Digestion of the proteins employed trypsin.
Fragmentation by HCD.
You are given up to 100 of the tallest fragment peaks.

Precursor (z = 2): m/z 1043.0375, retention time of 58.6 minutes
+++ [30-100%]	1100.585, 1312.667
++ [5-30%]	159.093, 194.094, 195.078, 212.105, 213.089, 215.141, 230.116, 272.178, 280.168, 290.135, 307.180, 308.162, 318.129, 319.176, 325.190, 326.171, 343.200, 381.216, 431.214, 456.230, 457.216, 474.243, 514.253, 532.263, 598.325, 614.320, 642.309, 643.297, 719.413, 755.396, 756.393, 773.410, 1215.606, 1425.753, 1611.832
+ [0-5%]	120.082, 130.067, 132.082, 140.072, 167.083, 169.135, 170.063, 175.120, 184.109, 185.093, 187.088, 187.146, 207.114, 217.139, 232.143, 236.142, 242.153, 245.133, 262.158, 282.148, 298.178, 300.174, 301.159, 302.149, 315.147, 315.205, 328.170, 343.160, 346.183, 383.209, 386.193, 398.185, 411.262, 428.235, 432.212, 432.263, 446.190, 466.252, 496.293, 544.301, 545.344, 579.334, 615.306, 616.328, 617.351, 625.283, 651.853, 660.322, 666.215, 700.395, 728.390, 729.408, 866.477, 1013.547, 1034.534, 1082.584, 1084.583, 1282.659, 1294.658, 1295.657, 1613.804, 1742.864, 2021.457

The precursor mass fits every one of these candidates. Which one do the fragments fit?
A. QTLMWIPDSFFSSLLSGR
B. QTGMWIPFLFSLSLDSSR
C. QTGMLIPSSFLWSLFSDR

(A)

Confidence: confident
Peak identities: y12 (1312.667), y10 (1100.585), b5-NH3 (643.297), b3-H2O (325.190), b2 (230.116), imm. W (159.093), b3 (343.200), internal MW (318.129), b2-H2O (212.105), y13 (1425.753), b3-NH3 (326.171), b4-NH3 (457.216), internal LMW (431.214), b5-H2O (642.309), b6-NH3 (756.393), y14 (1611.832), b2-NH3 (213.089), internal MW-CO (290.135), b6-H2O (755.396), b4-H2O (456.230), internal TL (215.141), internal WI-CO (272.178), b4 (474.243), b6 (773.410), internal TLMW (532.263), y7 (719.413), y3 (319.176), y11 (1215.606), internal TLM-H2O (328.170), y8 (866.477), internal TL-CO (187.146), b5 (660.322), internal TLM (346.183), y12-NH3 (1295.657), y12-H2O (1294.658), y1 (175.120), y4 (432.263), internal WI (300.174), a3 (315.205), internal LM (245.133), prec-NH3²⁺ (1034.534), imm. F (120.082), internal LM-CO (217.139), internal LMWI (544.301), y15 (1742.864), y9 (1013.547), y3-NH3 (302.149), y2 (232.143), y5 (545.344), y10-H2O (1082.584), y3-H2O (301.159)